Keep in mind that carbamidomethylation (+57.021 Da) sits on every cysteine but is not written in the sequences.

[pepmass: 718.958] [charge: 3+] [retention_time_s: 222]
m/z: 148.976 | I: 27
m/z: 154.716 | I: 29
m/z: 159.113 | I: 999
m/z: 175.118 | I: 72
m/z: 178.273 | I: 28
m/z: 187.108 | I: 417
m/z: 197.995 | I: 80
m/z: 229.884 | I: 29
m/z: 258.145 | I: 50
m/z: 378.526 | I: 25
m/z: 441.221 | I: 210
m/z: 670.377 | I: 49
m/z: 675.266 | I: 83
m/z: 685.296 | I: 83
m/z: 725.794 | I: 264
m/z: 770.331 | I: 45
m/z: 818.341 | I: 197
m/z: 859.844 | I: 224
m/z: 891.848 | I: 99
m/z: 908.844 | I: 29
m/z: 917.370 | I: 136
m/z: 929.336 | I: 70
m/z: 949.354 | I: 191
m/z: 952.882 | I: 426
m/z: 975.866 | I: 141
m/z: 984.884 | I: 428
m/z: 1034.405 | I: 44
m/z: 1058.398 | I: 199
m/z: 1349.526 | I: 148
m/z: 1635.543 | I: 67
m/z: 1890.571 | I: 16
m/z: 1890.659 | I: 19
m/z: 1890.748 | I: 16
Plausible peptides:
1. SVADM[Oxidation]GQTGPHEEDEDHER (99%)
Modified residues: oxidation on M5
Intensity explained: 85%
Bonds covered: 11 of 18
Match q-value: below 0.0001
What each peak is:
a2	159.113
y1	175.118
b2	187.108
b3	258.145
y3	441.221
y11++	675.266
y5	685.296
y12++	725.794
y14++	818.341
y15++	891.848
b17-H2O++	917.370
y16++	949.354
y17-CH4SO++	952.882
y17-H2O++	975.866
y17++	984.884
y18++	1034.405
y8	1058.398
y11	1349.526

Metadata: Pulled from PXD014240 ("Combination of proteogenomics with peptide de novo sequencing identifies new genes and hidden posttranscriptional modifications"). This one is from Sordaria macrospora. Experimental condition: strain: R19027 (wild type); genotype: wild type; genome: PRJNA391581; material: mycelium; time: 7 days; medium: BMM liquid medium; method: trypsin digestion, pH 8. Digestion: trypsin.